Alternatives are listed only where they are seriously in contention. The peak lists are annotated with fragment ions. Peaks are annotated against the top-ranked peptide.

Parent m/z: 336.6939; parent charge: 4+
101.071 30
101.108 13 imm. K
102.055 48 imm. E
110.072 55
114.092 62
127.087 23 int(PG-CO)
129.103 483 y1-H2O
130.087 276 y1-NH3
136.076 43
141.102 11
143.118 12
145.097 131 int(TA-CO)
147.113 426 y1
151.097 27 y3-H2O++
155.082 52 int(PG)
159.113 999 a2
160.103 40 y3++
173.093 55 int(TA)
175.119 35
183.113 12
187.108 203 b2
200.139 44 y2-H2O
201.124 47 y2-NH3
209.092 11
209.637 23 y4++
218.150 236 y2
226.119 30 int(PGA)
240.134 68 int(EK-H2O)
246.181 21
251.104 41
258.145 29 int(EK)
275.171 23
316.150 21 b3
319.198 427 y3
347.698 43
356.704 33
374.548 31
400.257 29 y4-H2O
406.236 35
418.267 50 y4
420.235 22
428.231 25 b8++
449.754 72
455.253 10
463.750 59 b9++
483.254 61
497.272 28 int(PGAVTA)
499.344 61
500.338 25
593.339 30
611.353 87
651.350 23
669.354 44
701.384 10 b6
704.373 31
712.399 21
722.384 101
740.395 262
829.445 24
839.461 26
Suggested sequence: SVEKKEPGAVTAK 0.99
Theoretical neutral mass: 1342.7456 Da | Intensity explained: 74% | Bond coverage: 8 of 12 | From protein: Elongation factor 1-alpha (PF3D7_1357000, Q8I0P6) | Residues: 426-438 | Neutral mass: 1342.746 Da

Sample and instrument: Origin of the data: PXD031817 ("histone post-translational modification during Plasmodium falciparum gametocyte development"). Taxonomy: Plasmodium falciparum 3D7. The peptides come from proteins digested with trypsin. Recorded on Q Exactive Plus.